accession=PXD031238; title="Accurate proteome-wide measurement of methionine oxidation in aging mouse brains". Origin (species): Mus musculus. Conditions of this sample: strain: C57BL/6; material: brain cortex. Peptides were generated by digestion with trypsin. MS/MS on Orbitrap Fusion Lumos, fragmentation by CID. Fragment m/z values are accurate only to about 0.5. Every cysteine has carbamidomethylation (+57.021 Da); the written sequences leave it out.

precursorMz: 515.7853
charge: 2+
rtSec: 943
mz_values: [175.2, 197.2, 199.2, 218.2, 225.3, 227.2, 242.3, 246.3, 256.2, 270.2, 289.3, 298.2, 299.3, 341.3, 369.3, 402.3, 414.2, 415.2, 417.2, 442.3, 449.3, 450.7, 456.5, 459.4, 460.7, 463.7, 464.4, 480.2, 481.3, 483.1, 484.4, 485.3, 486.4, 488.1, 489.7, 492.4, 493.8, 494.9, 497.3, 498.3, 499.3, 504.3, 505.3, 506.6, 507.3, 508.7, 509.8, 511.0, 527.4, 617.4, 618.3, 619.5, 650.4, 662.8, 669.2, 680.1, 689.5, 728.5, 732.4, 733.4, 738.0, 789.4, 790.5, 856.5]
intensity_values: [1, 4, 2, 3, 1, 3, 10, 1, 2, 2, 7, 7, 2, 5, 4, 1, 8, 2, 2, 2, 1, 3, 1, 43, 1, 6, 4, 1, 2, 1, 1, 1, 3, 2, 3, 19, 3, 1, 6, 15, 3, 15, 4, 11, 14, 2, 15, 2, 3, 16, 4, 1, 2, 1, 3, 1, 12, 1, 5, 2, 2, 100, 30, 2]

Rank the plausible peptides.
IKGDISNQR (prob. 99%)

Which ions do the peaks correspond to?
242.3  b2
414.2  b4
415.2  b4 iso1
459.4  y8(2+)
504.3  y4
505.3  y4 iso1
506.6  prec-H2O(2+)
527.4  b5
617.4  y5
618.3  y5 iso1
732.4  y6
733.4  y6 iso1
789.4  y7
790.5  y7 iso1

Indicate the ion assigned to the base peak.
The identity of the m/z 789.4 peak is y7: the last 7 residues (GDISNQR), charge 1+.

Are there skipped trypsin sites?
The number of missed sites is 1: after K2.

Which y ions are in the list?
y4, y5, y6, y7 and y8.